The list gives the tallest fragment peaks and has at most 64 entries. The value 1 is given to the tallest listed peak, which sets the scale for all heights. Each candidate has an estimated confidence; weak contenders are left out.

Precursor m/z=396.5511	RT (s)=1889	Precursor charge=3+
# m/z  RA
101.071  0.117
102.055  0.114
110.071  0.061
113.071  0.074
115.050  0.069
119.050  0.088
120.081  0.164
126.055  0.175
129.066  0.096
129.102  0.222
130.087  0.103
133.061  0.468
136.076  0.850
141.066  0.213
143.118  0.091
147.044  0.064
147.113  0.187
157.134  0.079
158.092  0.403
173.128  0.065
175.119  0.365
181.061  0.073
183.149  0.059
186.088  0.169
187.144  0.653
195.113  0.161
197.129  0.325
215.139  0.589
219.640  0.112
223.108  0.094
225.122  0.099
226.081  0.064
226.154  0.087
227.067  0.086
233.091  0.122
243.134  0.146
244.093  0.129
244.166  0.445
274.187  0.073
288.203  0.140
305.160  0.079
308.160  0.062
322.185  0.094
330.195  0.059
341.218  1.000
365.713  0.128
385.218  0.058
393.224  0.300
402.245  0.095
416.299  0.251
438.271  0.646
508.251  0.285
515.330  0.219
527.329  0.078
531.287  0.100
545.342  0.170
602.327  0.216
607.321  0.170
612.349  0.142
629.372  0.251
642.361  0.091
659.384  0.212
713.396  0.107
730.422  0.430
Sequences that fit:
1. DQTLANELRK (confident, 99%)
PTMs: none
Molecular formula: C49H86N16O18
Neutral mass: 1186.631 Da
Order not fixed by the main ion series: D1-Q2, T3-L4, L8-R9
Peak assignments: imm(Q) (101.071), imm(E) (102.055), y1-H2O (129.102), y1-NH3 (130.087), y1 (147.113), b2-H2O (226.081), b2-NH3 (227.067), b2 (244.093), y5++ (330.195), y6++ (365.713), y3 (416.299), y4-H2O (527.329), y4 (545.342), y5-NH3 (642.361), y5 (659.384), y6-NH3 (713.396), y6 (730.422)

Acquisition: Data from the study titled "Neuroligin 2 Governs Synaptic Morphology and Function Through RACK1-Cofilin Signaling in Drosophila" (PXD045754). Sample species: Drosophila melanogaster. Recorded for this sample: extract: affinity pull-down. The enzyme used for digestion was trypsin. Spectra from Q Exactive, fragmentation method HCD.